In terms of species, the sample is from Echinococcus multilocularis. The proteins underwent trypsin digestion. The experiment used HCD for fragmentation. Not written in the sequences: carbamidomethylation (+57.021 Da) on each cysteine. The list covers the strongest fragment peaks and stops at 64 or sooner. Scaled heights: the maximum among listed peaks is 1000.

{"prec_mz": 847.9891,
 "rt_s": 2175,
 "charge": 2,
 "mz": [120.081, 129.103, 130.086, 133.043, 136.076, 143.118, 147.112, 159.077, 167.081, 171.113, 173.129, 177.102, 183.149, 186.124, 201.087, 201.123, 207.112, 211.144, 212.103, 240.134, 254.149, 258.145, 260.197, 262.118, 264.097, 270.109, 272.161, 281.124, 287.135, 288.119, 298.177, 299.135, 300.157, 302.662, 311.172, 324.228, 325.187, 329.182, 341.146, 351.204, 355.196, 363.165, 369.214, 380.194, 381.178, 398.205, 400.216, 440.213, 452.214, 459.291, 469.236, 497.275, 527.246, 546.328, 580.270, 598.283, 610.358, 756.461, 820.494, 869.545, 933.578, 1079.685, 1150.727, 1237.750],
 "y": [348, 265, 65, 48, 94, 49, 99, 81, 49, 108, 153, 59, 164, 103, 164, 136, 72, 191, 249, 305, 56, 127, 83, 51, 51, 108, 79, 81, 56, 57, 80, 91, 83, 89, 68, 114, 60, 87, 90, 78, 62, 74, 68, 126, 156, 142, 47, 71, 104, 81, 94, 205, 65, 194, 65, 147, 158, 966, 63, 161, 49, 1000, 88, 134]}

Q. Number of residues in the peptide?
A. Number of residues: 17.

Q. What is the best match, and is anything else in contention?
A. GTVAESAPIIPISAQLK
Reliability: high, 99%
Alternative assignments: none close

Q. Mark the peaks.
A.
y(1)-H2O 129.103
y(1)-NH3 130.086
internal-VA-CO 143.118
y(1) 147.112
b(2) 159.077
internal-VA 171.113
internal-TV-CO 173.129
internal-PI-CO 183.149
internal-AE 201.087
internal-TV 201.123
internal-PI 211.144
b(3)-H2O 240.134
internal-TVA-H2O 254.149
b(3) 258.145
y(2) 260.197
internal-AES-H2O 270.109
internal-TVA 272.161
internal-SAQ 287.135
internal-AES 288.119
internal-PIS 298.177
internal-VAE 300.157
b(4)-H2O 311.172
internal-PII 324.228
b(4) 329.182
internal-SAPI 369.214
internal-ISAQ 400.216
b(5)-H2O 440.213
y(4) 459.291
internal-PISAQ 497.275
b(6)-H2O 527.246
y(5) 546.328
b(7)-H2O 598.283
internal-PISAQL 610.358
y(7) 756.461
y(8) 869.545
y(10) 1079.685
y(11) 1150.727
y(12) 1237.750

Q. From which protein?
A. protein-synthesizing GTPase (EmuJ_000490900, A0A068XYW2), residues 205 to 221.

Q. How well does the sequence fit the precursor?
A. The deviation from the calculated m/z of 847.9880 is +1.3 ppm.